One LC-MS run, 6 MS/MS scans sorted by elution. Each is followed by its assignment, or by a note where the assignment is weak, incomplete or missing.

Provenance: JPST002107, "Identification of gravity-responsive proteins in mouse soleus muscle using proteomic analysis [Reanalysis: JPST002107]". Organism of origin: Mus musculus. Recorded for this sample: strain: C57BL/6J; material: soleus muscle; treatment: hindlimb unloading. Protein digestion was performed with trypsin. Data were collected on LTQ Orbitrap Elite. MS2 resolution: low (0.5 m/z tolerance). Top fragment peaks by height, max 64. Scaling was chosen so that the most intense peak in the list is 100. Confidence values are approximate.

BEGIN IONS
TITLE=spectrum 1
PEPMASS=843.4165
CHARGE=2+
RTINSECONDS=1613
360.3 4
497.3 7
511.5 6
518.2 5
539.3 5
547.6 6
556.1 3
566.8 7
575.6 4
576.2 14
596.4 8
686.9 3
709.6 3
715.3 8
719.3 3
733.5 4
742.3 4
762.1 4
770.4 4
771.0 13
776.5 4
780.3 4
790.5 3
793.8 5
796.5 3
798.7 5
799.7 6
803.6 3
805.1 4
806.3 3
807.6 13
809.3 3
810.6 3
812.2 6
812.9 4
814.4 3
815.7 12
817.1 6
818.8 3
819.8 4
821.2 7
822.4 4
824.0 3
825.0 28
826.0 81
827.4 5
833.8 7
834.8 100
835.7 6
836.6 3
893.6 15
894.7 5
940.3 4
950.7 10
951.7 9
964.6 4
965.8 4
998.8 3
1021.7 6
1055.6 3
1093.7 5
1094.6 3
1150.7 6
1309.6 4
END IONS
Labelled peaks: no ion series assigned
Peptide matches: unknown

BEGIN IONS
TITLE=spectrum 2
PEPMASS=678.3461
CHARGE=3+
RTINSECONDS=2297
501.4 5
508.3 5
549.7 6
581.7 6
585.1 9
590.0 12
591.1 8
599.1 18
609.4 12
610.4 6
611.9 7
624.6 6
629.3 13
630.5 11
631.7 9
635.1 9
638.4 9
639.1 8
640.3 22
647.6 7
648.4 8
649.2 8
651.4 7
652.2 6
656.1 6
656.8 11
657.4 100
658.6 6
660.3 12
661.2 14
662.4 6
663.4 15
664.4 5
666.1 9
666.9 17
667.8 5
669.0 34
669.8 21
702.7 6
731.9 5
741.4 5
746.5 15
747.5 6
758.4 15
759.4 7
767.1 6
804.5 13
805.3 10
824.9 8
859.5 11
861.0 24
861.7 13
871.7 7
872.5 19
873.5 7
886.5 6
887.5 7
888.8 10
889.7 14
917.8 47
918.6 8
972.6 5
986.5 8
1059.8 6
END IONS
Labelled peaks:
* 501.4 = y4
* 581.7 = b9^2
* 629.3 = b5
* 630.5 = y5
* 638.4 = b10^2 or y10^2
* 758.4 = y6 or b6
* 824.9 = y13^2
* 871.7 = y7
* 886.5 = b7
* 887.5 = b14^2
* 917.8 = y14^2
Peptide matches:
1. AQK[+57.0215]DEEKM[+15.9949]EIQEIQLK (prob. 35%)
2. [+57.0215]-AQKDEEKM[+15.9949]EIQEIQLK (prob. 20%)
3. AQKDEEK[+57.0215]M[+15.9949]EIQEIQLK (prob. 5%)
4. AQKD[+57.0215]EEKM[+15.9949]EIQEIQLK (prob. 5%)
5. something unlisted (prob. 35%)
The site of the modification is ambiguous.

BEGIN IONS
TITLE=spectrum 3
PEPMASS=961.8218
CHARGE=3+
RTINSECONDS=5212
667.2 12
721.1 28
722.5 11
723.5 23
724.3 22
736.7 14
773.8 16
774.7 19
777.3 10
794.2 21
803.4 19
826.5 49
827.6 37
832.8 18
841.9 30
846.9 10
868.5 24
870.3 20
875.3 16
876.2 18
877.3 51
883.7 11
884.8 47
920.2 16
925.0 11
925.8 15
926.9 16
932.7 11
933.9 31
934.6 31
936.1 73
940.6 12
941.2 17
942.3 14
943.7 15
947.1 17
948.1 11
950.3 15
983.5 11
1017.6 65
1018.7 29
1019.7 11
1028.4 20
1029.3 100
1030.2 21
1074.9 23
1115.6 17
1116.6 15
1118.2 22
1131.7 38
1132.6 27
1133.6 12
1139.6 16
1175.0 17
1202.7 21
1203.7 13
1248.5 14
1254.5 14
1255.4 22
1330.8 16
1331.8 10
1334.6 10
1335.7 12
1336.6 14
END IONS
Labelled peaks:
* 721.1 = b13^2
* 722.5 = y14^2
* 841.9 = b15^2
* 877.3 = b16^2
* 933.9 = b17^2
* 1017.6 = y10
* 1018.7 = y10 isotope
* 1074.9 = b20^2
* 1131.7 = y11
* 1132.6 = y11 isotope
* 1175.0 = b22^2
* 1202.7 = y12
* 1203.7 = y12 isotope
* 1248.5 = b23^2
* 1330.8 = y13
* 1331.8 = y13 isotope
Peptide matches:
1. [+57.0215]-DQTPGKGTLEDQIIQANPALEAFGNAK (prob. 10%)
2. DQTPGK[+57.0215]GTLEDQIIQANPALEAFGNAK (prob. 10%)
3. D[+57.0215]QTPGKGTLEDQIIQANPALEAFGNAK (prob. 5%)
4. DQTPGKGTLED[+57.0215]QIIQANPALEAFGNAK (prob. 5%)
5. something unlisted (prob. 70%)
The site of the modification is ambiguous.

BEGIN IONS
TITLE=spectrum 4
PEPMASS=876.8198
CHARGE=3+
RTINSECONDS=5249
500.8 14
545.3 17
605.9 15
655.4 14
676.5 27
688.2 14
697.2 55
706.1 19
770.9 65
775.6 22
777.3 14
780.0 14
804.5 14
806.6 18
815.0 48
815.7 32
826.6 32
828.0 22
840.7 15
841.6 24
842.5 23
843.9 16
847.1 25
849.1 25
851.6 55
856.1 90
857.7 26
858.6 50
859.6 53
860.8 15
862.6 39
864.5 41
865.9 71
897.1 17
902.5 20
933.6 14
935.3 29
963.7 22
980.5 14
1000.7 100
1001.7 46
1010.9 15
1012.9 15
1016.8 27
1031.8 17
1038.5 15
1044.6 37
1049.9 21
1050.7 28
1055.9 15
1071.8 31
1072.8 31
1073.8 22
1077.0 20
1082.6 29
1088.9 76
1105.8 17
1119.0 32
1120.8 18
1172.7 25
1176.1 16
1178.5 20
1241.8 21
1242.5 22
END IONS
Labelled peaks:
* 605.9 = b11^2
* 655.4 = b12^2
* 697.2 = b13-H2O^2
* 706.1 = b13^2
* 804.5 = y7
* 815.0 = b15^2
* 826.6 = b7
* 963.7 = b9-NH3
* 980.5 = b9 or y18^2
* 1000.7 = y9
* 1001.7 = y9 isotope
* 1071.8 = y10
* 1241.8 = b23^2
Peptide matches:
1. [+57.0215]-VETGILRPGMVVTFAPVNITTEVK (prob. 30%)
2. VE[+57.0215]TGILRPGMVVTFAPVNITTEVK (prob. 5%)
3. something unlisted (prob. 65%)
The site of the modification is ambiguous.

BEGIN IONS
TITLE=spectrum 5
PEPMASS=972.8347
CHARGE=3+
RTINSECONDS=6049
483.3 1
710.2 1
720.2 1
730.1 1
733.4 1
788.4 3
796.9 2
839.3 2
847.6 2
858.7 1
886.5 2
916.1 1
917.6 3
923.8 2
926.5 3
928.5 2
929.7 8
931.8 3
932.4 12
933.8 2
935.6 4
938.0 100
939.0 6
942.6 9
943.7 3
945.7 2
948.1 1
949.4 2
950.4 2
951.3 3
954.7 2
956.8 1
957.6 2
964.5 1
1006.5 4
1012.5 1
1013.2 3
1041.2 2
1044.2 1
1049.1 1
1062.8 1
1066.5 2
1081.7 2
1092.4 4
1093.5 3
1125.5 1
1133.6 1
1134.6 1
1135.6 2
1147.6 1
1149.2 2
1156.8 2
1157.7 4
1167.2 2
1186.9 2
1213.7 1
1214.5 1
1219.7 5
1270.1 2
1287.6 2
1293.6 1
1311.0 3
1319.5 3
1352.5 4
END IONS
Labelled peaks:
* 788.4 = y7
* 917.6 = y8-H2O
* 935.6 = y8
* 942.6 = y17^2
* 1006.5 = y9
Peptide matches:
1. M[+15.9949]QGTLEDQIIQANPLLEAFGNAK[+43.0058]TVR (prob. 25%)
2. something unlisted (prob. 75%)

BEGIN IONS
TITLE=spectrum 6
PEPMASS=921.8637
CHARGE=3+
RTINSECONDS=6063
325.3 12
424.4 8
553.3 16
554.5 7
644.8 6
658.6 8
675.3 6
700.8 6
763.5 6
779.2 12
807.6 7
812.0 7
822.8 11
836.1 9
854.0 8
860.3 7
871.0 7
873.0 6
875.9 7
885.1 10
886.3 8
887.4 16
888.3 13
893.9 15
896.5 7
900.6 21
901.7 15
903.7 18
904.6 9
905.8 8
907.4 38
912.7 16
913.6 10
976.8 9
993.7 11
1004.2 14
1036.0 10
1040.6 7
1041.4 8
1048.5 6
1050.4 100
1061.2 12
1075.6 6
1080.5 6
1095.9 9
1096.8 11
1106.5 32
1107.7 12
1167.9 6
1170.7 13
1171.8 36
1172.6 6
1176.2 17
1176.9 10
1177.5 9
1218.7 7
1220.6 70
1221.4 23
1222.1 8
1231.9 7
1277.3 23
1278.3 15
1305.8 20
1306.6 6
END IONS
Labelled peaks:
* 325.3 = b3
* 553.3 = b5
* 554.5 = b5 isotope
* 763.5 = b7
* 885.1 = y16-H2O^2
* 893.9 = y16^2
* 912.7 = y9-H2O
* 913.6 = y9-H2O isotope
* 1080.5 = b19^2
* 1106.5 = y20^2 or b10
* 1167.9 = b21^2
* 1170.7 = y21^2 or y11-H2O
* 1171.8 = y11-NH3
* 1172.6 = y11-NH3 isotope
* 1220.6 = y22^2
* 1305.8 = y24^2
Peptide matches:
1. [+57.0215]-PGIVELPTLEELKVEEVKVSSAVLK (prob. 40%)
2. something unlisted (prob. 60%)